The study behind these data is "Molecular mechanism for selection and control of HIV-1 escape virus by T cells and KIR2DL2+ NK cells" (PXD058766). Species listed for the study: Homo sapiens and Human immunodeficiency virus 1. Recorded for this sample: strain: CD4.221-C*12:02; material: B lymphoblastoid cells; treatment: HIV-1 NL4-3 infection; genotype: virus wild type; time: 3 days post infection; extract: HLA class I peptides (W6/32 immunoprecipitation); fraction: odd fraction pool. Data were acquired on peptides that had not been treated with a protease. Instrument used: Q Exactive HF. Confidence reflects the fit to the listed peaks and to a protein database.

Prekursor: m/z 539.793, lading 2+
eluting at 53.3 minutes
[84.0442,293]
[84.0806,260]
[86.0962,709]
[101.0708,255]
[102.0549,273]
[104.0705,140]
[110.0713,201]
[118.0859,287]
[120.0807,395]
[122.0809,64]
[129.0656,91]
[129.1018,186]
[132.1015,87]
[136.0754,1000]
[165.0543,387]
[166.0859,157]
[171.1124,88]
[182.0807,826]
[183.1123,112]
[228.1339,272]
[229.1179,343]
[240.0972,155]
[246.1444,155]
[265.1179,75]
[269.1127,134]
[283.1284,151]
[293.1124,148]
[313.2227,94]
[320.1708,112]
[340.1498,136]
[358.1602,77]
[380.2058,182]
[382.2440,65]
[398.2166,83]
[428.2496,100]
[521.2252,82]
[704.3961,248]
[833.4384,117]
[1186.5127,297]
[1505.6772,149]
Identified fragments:
| m/z | ion |
|---|---|
| 118.0859 | y1+ |
| 246.1444 | y2+ |
| 313.2227 | b3+ |
| 428.2496 | b4+ |
| 704.3961 | b6+ |
| 833.4384 | b7+ |
| 228.1339 | y2-H2O+ |
| 229.1179 | y2-NH3+ |
| 358.1602 | y3-NH3+ |
| 521.2252 | y4-NH3+ |
| 183.1123 | b2-NH3+ |
| 84.0442 | imm E-H2O |
| 84.0806 | imm K-NH3 |
| 86.0962 | imm L/I |
| 101.0708 | imm Q |
| 102.0549 | imm E |
| 136.0754 | imm Y |
First choice: KAIDIYEQV
How sure: very strong
Monoisotopic mass: 1077.5706 Da | Explained intensity: 52% | Protein match: Alpha-soluble NSF attachment protein (NAPA, P54920) | Protein positions: 180-188 | Species: Homo sapiens | Observed mass: 1077.571 Da | Residues the ladder does not order: K1-I3, I5-Y6